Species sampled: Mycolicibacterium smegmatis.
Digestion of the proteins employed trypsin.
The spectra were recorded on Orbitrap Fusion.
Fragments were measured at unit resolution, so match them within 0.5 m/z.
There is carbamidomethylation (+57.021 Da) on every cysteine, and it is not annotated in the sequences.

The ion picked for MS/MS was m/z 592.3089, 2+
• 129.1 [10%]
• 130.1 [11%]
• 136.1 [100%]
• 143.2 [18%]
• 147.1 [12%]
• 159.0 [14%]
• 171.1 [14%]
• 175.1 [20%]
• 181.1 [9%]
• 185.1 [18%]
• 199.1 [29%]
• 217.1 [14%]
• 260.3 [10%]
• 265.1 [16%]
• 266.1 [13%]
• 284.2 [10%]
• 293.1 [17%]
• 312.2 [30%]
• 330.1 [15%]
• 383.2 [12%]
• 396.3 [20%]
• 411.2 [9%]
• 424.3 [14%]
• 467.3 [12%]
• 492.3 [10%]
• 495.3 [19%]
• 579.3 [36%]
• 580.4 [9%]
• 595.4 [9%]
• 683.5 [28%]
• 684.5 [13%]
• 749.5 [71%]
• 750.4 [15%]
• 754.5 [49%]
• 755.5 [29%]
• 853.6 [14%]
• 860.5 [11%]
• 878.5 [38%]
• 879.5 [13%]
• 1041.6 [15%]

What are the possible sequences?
{"AAYEGISFGIR": "very high"}

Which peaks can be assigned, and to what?
Y immonium 136.1; b2 143.2; y1 175.1; y4 492.3; y5 579.3; y5 isotope 580.4; y7 749.5; y7 isotope 750.4; y8-18 860.5; y8 878.5; y8 isotope 879.5; y9 1041.6